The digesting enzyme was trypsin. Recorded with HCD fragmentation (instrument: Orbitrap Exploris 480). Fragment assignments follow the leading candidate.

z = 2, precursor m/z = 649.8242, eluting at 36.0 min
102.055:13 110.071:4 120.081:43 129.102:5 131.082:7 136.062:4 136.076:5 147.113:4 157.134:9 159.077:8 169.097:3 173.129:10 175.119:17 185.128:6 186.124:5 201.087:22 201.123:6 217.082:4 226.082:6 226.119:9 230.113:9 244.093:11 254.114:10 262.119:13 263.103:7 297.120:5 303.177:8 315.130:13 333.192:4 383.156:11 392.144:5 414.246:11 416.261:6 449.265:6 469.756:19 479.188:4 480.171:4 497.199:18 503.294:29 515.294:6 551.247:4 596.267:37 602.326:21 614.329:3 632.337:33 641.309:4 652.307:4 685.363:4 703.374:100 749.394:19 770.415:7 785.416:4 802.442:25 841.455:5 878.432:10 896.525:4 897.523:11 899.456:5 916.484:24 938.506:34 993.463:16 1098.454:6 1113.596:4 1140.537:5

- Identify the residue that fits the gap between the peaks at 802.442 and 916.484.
  Observed 114.042, residue mass 114.043, matched to asparagine (N).

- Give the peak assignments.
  [(175.119, "y1 +R"), (303.177, "y2 +Q"), (416.261, "y3 +L"), (503.294, "y4 +S"), (632.337, "y5 +E"), (703.374, "y6 +A"), (802.442, "y7 +V"), (916.484, "y8 +N"), (254.114, "b3 +[-17.0265]-QAA"), (383.156, "b4 +E"), (497.199, "b5 +N"), (596.267, "b6 +V"), (614.329, "y5-H2O"), (685.363, "y6-H2O"), (785.416, "y7-NH3"), (899.456, "y8-NH3"), (479.188, "b5-H2O"), (480.171, "b5-NH3"), (226.119, "a3"), (641.309, "prec-NH3^2+"), (173.129, "int(SL-CO)"), (201.087, "int(AE)"), (201.123, "int(SL)"), (217.082, "int(ES)"), (226.082, "int(EN-H2O)"), (244.093, "int(EN)"), (297.120, "int(AEN-H2O)"), (315.130, "int(AEN)"), (102.055, "Imm-E")]

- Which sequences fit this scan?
  [-17.0265]-QAAENVAESLQR
Conf.: 90%
Probable second peptide in the scan: SAFDEFSTPAAR (2+, m/z 649.81): b2 159.077, y4 414.246, y5 515.294, y6 602.326, y7 749.394, y8 878.432, y9 993.463, y10 1140.537